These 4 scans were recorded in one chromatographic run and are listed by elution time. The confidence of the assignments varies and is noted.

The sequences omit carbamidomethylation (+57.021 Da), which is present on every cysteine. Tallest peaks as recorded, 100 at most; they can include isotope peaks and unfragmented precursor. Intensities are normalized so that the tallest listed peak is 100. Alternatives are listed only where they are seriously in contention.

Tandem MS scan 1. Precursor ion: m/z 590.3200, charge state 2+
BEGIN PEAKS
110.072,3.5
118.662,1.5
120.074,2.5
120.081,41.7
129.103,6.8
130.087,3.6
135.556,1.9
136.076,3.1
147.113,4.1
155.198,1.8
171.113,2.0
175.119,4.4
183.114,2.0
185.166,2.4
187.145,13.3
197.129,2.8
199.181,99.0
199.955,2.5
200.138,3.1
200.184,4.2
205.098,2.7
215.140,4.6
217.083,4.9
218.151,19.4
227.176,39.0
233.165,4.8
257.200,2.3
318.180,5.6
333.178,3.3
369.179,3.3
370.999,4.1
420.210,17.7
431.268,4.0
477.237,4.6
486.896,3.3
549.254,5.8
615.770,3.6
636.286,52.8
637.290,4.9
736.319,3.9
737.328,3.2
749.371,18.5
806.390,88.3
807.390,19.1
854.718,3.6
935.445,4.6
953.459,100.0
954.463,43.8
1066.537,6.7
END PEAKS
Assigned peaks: y1 (147.11); y2 (218.15); y3 (333.18); y4 (420.21); y5 (549.25); y6 (636.29); y7 (749.37); y8 (806.39); y9 (953.46); y9²⁺ (477.24); y10 (1066.54); b2 (227.18); b4 (431.27); y1-H2O (129.10); y1-NH3 (130.09); y2-H2O (200.14); y9-H2O (935.45); a2 (199.18); internal GL (171.11); internal FG (205.10); internal SE (217.08); internal LFG (318.18); immonium F (120.08); a2 M+1 (200.18); y6 M+1 (637.29); y8 M+1 (807.39); y9 M+1 (954.46)
Interpretation: LLFGLSESDAK
Match confidence: confident, 99%
PTMs: none
Species: Homo sapiens

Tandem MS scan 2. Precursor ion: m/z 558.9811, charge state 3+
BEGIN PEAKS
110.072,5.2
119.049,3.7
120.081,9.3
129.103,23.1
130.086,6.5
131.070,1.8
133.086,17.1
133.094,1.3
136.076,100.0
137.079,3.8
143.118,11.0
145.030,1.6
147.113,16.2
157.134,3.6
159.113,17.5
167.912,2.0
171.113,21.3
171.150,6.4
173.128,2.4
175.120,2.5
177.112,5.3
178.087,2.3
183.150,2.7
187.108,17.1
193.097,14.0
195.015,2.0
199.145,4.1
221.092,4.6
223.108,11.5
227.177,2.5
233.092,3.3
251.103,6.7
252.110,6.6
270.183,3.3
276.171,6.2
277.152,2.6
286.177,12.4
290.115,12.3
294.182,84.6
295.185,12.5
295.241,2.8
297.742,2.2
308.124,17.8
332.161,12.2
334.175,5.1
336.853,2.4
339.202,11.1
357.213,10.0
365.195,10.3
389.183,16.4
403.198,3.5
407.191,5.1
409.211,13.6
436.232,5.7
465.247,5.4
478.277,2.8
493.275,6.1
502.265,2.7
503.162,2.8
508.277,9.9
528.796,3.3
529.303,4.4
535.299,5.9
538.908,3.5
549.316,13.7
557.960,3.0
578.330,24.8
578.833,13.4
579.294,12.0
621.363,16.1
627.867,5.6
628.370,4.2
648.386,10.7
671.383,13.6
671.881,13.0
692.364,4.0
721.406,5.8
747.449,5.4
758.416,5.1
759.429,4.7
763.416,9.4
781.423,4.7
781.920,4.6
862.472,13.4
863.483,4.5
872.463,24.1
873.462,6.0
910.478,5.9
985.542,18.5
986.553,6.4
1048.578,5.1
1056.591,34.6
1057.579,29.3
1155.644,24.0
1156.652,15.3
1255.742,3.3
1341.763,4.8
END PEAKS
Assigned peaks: y1 (147.11); y2 (294.18); y3 (409.21); y4 (508.28); y5 (621.36); y6 (758.42); y7 (872.46); y8 (985.54); y8²⁺ (493.28); y9 (1056.59); y9²⁺ (528.80); y10 (1155.64); y10²⁺ (578.33); y11²⁺ (627.87); y12 (1341.76); y12²⁺ (671.38); y14²⁺ (781.42); b2 (171.11); b3 (334.18); y1-H2O (129.10); y1-NH3 (130.09); y2-H2O (276.17); y2-NH3 (277.15); b4-H2O (403.20); b5-H2O (502.27); a2 (143.12); internal SV-CO (159.11); internal VV-CO (171.15); internal SV (187.11); internal GY-CO (193.10); internal VV (199.15); internal GY (221.09); internal YS-CO (223.11); internal YS-H2O (233.09); internal YS (251.10); internal NH (252.11); internal VVA (270.18); internal SVV (286.18); internal GYS-H2O (290.12); internal GYS (308.12); internal SVVA (357.21); internal INH (365.20); internal GYSV (407.19); internal AINH (436.23); internal HIVD (465.25); internal INHI (478.28); immonium H (110.07); immonium F (120.08); immonium Y (136.08); immonium Y M+1 (137.08); y2 M+1 (295.19); y10²⁺ M+1 (578.83); y11²⁺ M+1 (628.37); y12²⁺ M+1 (671.88); y14²⁺ M+1 (781.92); y7 M+1 (873.46); y8 M+1 (986.55); y10 M+1 (1156.65)
Interpretation: LGYSVVAINHIVDFK
Match confidence: likely, 80%
Could also be: IGYSVVAINHIVDFK [unlikely, 20%]

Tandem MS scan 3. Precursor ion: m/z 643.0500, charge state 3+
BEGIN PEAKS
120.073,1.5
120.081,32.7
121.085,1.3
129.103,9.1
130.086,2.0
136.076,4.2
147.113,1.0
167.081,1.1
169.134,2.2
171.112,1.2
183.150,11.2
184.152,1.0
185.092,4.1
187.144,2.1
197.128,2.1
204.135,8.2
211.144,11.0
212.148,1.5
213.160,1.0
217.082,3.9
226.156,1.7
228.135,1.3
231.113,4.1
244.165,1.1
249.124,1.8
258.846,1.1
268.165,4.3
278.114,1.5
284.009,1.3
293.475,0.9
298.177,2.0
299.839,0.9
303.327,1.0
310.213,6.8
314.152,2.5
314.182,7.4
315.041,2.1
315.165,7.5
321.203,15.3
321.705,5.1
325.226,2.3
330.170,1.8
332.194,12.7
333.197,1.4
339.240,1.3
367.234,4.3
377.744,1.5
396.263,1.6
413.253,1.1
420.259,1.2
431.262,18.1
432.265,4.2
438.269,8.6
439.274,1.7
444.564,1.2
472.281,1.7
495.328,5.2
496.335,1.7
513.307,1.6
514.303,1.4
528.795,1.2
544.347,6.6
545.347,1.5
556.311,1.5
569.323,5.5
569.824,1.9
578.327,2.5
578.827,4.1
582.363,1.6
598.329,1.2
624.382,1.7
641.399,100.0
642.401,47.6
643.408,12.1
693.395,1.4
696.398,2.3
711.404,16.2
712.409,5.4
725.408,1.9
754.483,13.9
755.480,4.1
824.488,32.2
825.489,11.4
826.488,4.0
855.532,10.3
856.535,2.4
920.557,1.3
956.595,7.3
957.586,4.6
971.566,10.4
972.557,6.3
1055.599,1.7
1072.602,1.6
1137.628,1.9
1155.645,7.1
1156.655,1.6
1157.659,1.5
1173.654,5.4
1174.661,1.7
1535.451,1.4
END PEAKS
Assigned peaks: y1 (147.11); y2 (204.14); y3 (332.19); y4 (431.26); y5 (544.35); y6 (641.40); y6²⁺ (321.20); y7 (754.48); y7²⁺ (377.74); y8 (855.53); b2 (226.16); b3 (325.23); b4 (396.26); b5 (495.33); b6 (582.36); b7 (711.40); b8 (824.49); b9 (971.57); b10 (1072.60); b11 (1173.65); y1-H2O (129.10); y1-NH3 (130.09); y3-H2O (314.18); y3-NH3 (315.17); y4-H2O (413.25); b7-H2O (693.40); b11-H2O (1155.65); b11-H2O²⁺ (578.33); internal PV-CO (169.13); internal VA (171.11); internal LP-CO (183.15); internal PV (197.13); internal LP (211.14); internal IV (213.16); internal SE (217.08); internal VQ (228.14); internal FT-H2O (231.11); internal FT (249.12); internal PVA (268.17); internal PIV (310.21); internal PVAV (367.23); internal PIVQ (438.27); immonium F (120.08); immonium F M+1 (121.09); internal LP-CO M+1 (184.15); internal LP M+1 (212.15); y6²⁺ M+1 (321.71); y3 M+1 (333.20); y4 M+1 (432.27); internal PIVQ M+1 (439.27); b5 M+1 (496.34); y5 M+1 (545.35); y6 M+1 (642.40); y6 M+2 (643.41); b7 M+1 (712.41); y7 M+1 (755.48); b8 M+1 (825.49); b8 M+2 (826.49); y8 M+1 (856.54); b11-H2O M+1 (1156.66); b11-H2O M+2 (1157.66); b11 M+1 (1174.66)
Interpretation: KPVAVSELFTTLPIVQGK
Match confidence: confident, 99%
PTMs: none
Species: Homo sapiens

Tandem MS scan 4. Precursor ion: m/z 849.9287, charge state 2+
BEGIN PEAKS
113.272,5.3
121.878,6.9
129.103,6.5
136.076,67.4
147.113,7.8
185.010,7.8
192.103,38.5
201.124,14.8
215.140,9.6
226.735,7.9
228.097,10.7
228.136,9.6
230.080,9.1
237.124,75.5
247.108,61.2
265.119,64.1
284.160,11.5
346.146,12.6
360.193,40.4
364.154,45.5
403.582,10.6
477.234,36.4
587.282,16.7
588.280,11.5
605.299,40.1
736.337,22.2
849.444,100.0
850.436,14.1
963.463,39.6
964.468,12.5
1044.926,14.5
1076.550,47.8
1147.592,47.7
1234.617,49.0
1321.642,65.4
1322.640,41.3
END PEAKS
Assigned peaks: y3 (364.15); y5 (605.30); y6 (736.34); y8 (963.46); y9 (1076.55); y10 (1147.59); y11 (1234.62); y12 (1321.64); b2 (265.12); b2-H2O (247.11); b3-H2O (360.19); a2 (237.12); immonium Y (136.08); y8 M+1 (964.47); y12 M+1 (1322.64)
Interpretation: YTISSALNLMQICKG
Match confidence: probable, 90%
PTMs: only the fixed ones
Species: Homo sapiens

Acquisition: The sample was sourced from Homo sapiens. Spectra were acquired by HCD fragmentation.